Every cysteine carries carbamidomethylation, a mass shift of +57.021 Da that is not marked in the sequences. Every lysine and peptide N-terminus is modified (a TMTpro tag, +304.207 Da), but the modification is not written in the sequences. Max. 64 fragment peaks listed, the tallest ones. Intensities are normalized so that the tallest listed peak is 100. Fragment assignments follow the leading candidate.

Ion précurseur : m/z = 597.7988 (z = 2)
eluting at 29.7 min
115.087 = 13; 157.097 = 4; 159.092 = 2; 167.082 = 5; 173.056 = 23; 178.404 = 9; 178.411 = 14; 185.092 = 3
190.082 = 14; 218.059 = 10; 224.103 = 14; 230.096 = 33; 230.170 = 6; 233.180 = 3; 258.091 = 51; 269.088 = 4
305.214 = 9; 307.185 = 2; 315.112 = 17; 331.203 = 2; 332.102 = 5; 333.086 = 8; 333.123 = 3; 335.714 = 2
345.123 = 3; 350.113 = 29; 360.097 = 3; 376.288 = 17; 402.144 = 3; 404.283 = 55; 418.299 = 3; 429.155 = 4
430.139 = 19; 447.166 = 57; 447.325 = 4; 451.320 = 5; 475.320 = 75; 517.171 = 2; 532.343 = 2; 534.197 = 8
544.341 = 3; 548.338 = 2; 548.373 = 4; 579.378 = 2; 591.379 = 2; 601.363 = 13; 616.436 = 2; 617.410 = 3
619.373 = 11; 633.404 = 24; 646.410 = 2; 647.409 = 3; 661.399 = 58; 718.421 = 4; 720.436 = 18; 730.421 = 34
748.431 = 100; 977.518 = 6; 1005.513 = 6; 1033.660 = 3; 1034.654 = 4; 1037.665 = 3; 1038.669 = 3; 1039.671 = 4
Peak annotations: internal SP-CO at 157.10; immonium W at 159.09; internal SP-H2O at 167.08; y2-NH3 at 173.06; internal SP at 185.09; y2 at 190.08; internal CG at 218.06; internal PC-CO at 230.10; internal PC at 258.09; whole tag at 305.21; internal PCG at 315.11; y3-H2O at 332.10; y3-NH3 at 333.09; internal SPC at 345.12; y3 at 350.11; a1 at 376.29; internal SPCG at 402.14; b1 at 404.28; y4-H2O at 429.16; y4-NH3 at 430.14; y4 at 447.17; a2 at 447.33; b2 at 475.32; y5-NH3 at 517.17; y5 at 534.20; a3 at 633.40; b3 at 661.40; a4 at 720.44; b4-H2O at 730.42; b4 at 748.43; a6 at 977.52; b6 at 1005.51
Proposed sequence: VAWSPCGN
Confidence in the match: almost certain
Close rivals: none found
Calculated mass: 1193.5824 Da
Precursor error: +0.6 ppm
Intensity explained: 82%
Bonds covered: 6 of 7
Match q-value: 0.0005
Protein: Probable cytosolic iron-sulfur protein assembly protein CIAO1 (CIAO1, O76071)
Location: 67-74
Taxon: Homo sapiens
Observed mass: 1193.583 Da
Termini: one end was not made by the enzyme
Residues whose order the peaks leave open: G7-N8

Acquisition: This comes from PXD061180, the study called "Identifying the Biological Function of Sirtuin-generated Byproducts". In terms of species, the sample is from Homo sapiens. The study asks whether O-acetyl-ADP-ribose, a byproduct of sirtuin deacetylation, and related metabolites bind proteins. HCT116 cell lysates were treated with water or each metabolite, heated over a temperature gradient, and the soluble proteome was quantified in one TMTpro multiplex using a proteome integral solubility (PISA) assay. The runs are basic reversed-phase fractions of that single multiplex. Recorded for this sample: strain: HCT116; material: cell lysate; extract: soluble fraction after 48-58 °C heat gradient; multiplexed treatments: water control, O-acetyl-ADP-ribose, ADP-ribose, nicotinamide, NAD, AMP (1 mM each). Proteolysis was carried out with trypsin. Spectra were acquired by HCD fragmentation; the instrument was Orbitrap Fusion Lumos.